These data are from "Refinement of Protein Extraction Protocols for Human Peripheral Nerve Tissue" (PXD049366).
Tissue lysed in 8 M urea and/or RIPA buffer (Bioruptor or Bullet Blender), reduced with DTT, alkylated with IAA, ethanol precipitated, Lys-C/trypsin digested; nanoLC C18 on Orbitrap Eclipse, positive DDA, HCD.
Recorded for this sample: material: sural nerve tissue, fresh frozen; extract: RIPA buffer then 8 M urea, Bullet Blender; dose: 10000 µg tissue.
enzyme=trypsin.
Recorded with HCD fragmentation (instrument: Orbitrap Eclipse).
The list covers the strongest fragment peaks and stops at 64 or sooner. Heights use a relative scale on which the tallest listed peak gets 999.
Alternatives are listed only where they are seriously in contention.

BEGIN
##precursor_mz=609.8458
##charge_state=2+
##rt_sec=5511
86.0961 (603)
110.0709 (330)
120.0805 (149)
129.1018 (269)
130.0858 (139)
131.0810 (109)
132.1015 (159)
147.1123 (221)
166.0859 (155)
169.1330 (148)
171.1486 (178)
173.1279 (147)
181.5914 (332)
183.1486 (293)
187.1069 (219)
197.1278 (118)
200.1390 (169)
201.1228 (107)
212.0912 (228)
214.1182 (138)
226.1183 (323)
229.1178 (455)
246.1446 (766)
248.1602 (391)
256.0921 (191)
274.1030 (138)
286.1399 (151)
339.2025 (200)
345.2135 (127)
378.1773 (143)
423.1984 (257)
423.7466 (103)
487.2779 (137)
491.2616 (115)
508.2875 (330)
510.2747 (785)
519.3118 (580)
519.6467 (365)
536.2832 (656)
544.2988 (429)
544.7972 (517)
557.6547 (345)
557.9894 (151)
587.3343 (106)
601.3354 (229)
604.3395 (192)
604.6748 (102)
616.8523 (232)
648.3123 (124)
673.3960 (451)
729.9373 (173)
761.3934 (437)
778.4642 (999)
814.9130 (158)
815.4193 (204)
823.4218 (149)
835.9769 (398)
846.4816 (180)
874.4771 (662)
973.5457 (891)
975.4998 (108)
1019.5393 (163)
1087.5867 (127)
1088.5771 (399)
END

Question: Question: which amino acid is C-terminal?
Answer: It is leucine or isoleucine (L/I).

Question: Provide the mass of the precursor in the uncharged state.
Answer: Take the m/z, subtract 1.00728, multiply what remains by 2, and you get 1217.677 Da.

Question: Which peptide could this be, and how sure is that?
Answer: IGDLHPQIVNL (confidence 0.98)

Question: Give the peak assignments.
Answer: 86.0961 = imm. L/I, 110.0709 = imm. H, 132.1015 = y1, 229.1178 = y2-NH3, 246.1446 = y2, 286.1399 = b3, 339.2025 = PQI internal, 345.2135 = y3, 423.1984 = GDLH internal, 487.2779 = b9++, 508.2875 = a5, 536.2832 = b5, 544.2988 = b10++, 544.7972 = b10++ isotope, 601.3354 = prec-NH3++, 761.3934 = b7, 846.4816 = a8, 874.4771 = b8, 973.5457 = b9, 1087.5867 = b10, 1088.5771 = y10-NH3

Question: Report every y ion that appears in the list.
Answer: y1, y2 and y3.

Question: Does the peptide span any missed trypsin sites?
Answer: No missed cleavages.